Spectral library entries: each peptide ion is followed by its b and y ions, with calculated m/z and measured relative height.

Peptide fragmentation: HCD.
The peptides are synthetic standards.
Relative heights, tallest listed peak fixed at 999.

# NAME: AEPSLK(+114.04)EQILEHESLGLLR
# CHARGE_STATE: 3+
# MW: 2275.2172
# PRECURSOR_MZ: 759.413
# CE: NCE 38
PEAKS
#1 175.119 (619) = y1
#2 201.087 (270) = b2
#3 288.203 (110) = y2
#4 298.140 (80) = b3
#5 458.309 (320) = y4
#6 462.767 (340) = y8^2+
#7 527.288 (80) = y9^2+
#8 571.393 (250) = y5
#9 583.830 (50) = y10^2+
#10 640.372 (90) = y11^2+
#11 658.425 (929) = y6
#12 768.923 (150) = y13^2+
#13 787.467 (859) = y7
#14 889.992 (280) = y14^2+
#15 924.526 (999) = y8
#16 946.534 (90) = y15^2+
#17 1053.569 (669) = y9
#18 1166.653 (659) = y10
#19 1279.737 (210) = y11
#20 1407.795 (170) = y12
#21 1536.838 (200) = y13
$$$$

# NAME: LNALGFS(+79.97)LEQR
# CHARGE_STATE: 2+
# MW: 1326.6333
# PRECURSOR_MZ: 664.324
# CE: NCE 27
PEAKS
#1 175.119 (90) = y1
#2 228.134 (609) = b2
#3 299.171 (999) = b3
#4 303.178 (100) = y2
#5 412.255 (90) = b4
#6 432.220 (100) = y3
#7 458.700 (30) = y7^2+
#8 469.277 (60) = b5
#9 515.242 (90) = y8^2+
#10 545.304 (70) = y4
#11 550.760 (60) = y9^2+
#12 607.782 (60) = y10^2+
#13 712.303 (210) = y5
#14 859.371 (100) = y6
#15 916.392 (969) = y7
#16 1029.476 (280) = y8
#17 1100.514 (260) = y9
$$$$

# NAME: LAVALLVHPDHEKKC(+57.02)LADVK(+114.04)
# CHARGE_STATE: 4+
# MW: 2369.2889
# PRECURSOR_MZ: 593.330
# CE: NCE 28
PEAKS
#1 185.128 (879) = b2
#2 261.156 (420) = y1
#3 284.197 (250) = b3
#4 355.234 (100) = b4
#5 360.224 (200) = y2
#6 468.318 (70) = b5
#7 475.251 (50) = y3
#8 564.283 (80) = y13^3+
#9 597.305 (70) = y14^3+
#10 635.000 (240) = y15^3+
#11 671.351 (90) = y10^2+
#12 672.695 (340) = y16^3+
#13 696.374 (619) = y17^3+
#14 729.397 (999) = y18^3+
#15 753.076 (490) = y19^3+
#16 777.391 (230) = y12^2+
#17 845.920 (280) = y13^2+
#18 895.454 (320) = y14^2+
#19 951.996 (190) = y15^2+
#20 1008.538 (140) = y16^2+
#21 1044.057 (110) = y17^2+
$$$$

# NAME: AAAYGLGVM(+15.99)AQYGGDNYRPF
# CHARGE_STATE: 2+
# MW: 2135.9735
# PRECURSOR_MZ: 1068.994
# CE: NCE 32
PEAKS
#1 143.081 (330) = b2
#2 214.119 (539) = b3
#3 263.139 (360) = y2
#4 419.240 (220) = y3
#5 434.203 (330) = b5
#6 547.287 (110) = b6
#7 582.303 (180) = y4
#8 604.309 (200) = b7
#9 696.346 (599) = y5
#10 703.377 (120) = b8
#11 811.373 (100) = y6
#12 868.395 (220) = y7
#13 925.416 (939) = y8
#14 1088.480 (999) = y9
#15 1216.538 (420) = y10
#16 1287.575 (719) = y11
#17 1434.611 (519) = y12
#18 1533.679 (130) = y13
#19 1590.701 (430) = y14
#20 1760.806 (70) = y16
$$$$

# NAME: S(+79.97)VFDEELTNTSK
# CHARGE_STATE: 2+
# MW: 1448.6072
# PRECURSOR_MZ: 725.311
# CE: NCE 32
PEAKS
#1 147.113 (150) = y1
#2 234.145 (180) = y2
#3 267.074 (180) = b2
#4 335.193 (170) = y3
#5 414.142 (80) = b3
#6 449.235 (270) = y4
#7 550.283 (519) = y5
#8 592.278 (70) = y10^2+
#9 663.367 (539) = y6
#10 792.410 (480) = y7
#11 921.452 (559) = y8
#12 1036.479 (999) = y9
#13 1183.548 (490) = y10
$$$$

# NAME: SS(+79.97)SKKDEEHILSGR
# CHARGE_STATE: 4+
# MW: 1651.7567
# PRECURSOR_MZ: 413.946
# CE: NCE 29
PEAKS
#1 175.119 (110) = y1
#2 216.632 (40) = y4^2+
#3 232.140 (50) = y2
#4 273.174 (40) = y5^2+
#5 319.172 (769) = y3
#6 341.703 (90) = y6^2+
#7 395.207 (20) = y10^3+
#8 406.225 (70) = y7^2+
#9 432.257 (999) = y4
#10 437.905 (20) = y11^3+
#11 466.916 (110) = y12^3+
#12 470.746 (70) = y8^2+
#13 528.259 (180) = y9^2+
#14 545.341 (290) = y5
#15 592.307 (230) = y10^2+
#16 656.354 (50) = y11^2+
#17 682.399 (60) = y6
#18 1055.512 (20) = y9
$$$$

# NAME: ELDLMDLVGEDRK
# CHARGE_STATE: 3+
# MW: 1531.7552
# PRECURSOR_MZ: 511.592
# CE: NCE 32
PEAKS
#1 147.113 (70) = y1
#2 152.111 (20) = y2^2+
#3 243.134 (30) = b2
#4 302.656 (40) = y5^2+
#5 303.214 (120) = y2
#6 352.190 (100) = y6^2+
#7 358.161 (30) = b3
#8 408.732 (140) = y7^2+
#9 418.241 (100) = y3
#10 466.246 (200) = y8^2+
#11 471.245 (20) = b4
#12 531.766 (480) = y9^2+
#13 547.283 (60) = y4
#14 588.308 (150) = y10^2+
#15 604.305 (999) = y5
#16 645.822 (300) = y11^2+
#17 702.364 (10) = y12^2+
#18 703.373 (480) = y6
#19 717.312 (30) = b6
#20 816.457 (170) = y7
#21 931.484 (270) = y8
#22 1062.525 (100) = y9
$$$$

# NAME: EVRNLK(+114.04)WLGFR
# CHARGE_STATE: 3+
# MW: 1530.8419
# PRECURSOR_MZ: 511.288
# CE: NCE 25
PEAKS
#1 175.119 (40) = y1
#2 229.118 (20) = b2
#3 246.650 (20) = y4^2+
#4 322.187 (40) = y2
#5 339.690 (80) = y5^2+
#6 379.209 (859) = y3
#7 385.219 (30) = b3
#8 427.746 (230) = b6^2+
#9 460.759 (100) = y6^2+
#10 492.293 (809) = y4
#11 499.262 (60) = b4
#12 517.301 (40) = y7^2+
#13 520.785 (190) = b7^2+
#14 577.327 (190) = b8^2+
#15 605.838 (20) = b9^2+
#16 612.346 (220) = b5
#17 652.373 (210) = y9^2+
#18 678.372 (999) = y5
#19 679.372 (340) = b10^2+
#20 701.907 (20) = y10^2+
#21 854.484 (140) = b6
#22 920.510 (50) = y6
#23 1040.564 (20) = b7
$$$$

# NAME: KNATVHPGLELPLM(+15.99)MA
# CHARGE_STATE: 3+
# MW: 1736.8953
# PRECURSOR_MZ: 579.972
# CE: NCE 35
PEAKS
#1 221.095 (410) = y2
#2 314.182 (10) = b3
#3 326.182 (20) = b6^2+
#4 368.131 (100) = y3
#5 403.219 (30) = b8^2+
#6 459.761 (60) = b9^2+
#7 524.283 (400) = b10^2+
#8 578.268 (20) = y5
#9 580.825 (999) = b11^2+
#10 629.351 (250) = b12^2+
#11 651.357 (120) = b6
#12 685.893 (370) = b13^2+
#13 748.410 (20) = b7
#14 759.411 (70) = b14^2+
#15 805.432 (10) = b8
#16 918.516 (20) = b9
#17 1047.558 (30) = b10
#18 1160.642 (60) = b11
$$$$

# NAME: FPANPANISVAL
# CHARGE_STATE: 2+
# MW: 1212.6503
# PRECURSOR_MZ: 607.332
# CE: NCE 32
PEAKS
#1 132.102 (839) = y1
#2 203.139 (999) = y2
#3 302.207 (99) = y3
#4 430.208 (210) = b4
#5 598.298 (333) = b6
#6 712.341 (765) = b7
#7 825.425 (284) = b8
#8 912.457 (333) = b9
#9 969.536 (629) = y10
#10 1011.526 (111) = b10
#11 1082.563 (86) = b11
$$$$

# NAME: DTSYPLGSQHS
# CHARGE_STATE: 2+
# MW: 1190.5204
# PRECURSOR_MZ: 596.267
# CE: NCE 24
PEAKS
#1 217.082 (110) = b2
#2 243.109 (20) = y2
#3 304.114 (90) = b3
#4 363.182 (230) = y7^2+
#5 444.714 (90) = y8^2+
#6 458.199 (20) = y4
#7 467.177 (50) = b4
#8 488.230 (30) = y9^2+
#9 515.221 (110) = y5
#10 564.230 (10) = b5
#11 628.305 (40) = y6
#12 677.314 (10) = b6
#13 725.358 (999) = y7
#14 888.421 (80) = y8
#15 975.453 (90) = y9
$$$$